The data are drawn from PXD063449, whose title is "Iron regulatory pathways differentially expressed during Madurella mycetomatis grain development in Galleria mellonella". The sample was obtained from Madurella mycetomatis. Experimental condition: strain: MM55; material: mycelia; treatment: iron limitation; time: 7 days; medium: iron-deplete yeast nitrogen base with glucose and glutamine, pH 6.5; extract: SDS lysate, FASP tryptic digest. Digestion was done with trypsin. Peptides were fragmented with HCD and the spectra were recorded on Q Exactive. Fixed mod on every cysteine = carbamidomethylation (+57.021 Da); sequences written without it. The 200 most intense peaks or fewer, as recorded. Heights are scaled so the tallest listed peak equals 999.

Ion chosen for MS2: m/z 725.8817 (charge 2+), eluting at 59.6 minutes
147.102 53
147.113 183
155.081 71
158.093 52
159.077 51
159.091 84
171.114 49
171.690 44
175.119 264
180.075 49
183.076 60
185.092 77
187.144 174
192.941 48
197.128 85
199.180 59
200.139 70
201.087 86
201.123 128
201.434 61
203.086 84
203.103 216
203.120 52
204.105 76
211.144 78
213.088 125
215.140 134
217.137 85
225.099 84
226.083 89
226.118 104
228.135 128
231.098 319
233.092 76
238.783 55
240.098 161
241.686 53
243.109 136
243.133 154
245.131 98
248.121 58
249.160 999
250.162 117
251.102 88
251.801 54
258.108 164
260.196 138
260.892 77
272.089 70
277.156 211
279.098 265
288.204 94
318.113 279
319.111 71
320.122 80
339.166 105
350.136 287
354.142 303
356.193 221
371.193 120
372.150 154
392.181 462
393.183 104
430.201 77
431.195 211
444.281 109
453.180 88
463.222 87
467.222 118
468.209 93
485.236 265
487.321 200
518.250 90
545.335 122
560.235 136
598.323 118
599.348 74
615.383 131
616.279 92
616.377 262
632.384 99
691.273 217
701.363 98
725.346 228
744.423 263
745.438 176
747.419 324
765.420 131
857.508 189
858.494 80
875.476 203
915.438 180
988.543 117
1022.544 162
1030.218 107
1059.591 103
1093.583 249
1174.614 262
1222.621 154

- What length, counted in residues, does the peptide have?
  It contains 12 residues.

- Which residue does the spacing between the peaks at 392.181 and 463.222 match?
  Observed difference: 71.041. Matching residue: alanine (A). Residue mass: 71.037.

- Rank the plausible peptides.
  LYDAMLEQNLIK
Reliability: secure, 99%
Not ruled out: none in contention

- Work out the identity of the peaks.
  249.160	a(2)+
392.181	b(3)+
354.142	internal EQN-H2O
350.136	internal YDA
318.113	internal DAM
485.236	internal LEQN
744.423	y(6)+
1174.614	y(10)+
356.193	internal QNL
277.156	b(2)+
431.195	internal DAML
487.321	y(4)+
857.508	y(7)+
147.113	y(1)+
372.150	internal EQN
260.196	y(2)+
615.383	y(5)+
371.193	internal LEQ
250.162	a(2)+ isotope
988.543	y(8)+
393.183	b(3)+ isotope
1059.591	y(9)+
463.222	b(4)+
Another precursor seems to contribute: TEEAFQMAVASLR (2+, m/z 726.86): y(1)+ 175.119, b(2)+ 231.098, y(2)+ 288.204, y(6)+ 616.377, y(7)+ 747.419, y(8)+ 875.476, y(9)+ 1022.544, y(10)+ 1093.583, y(11)+ 1222.621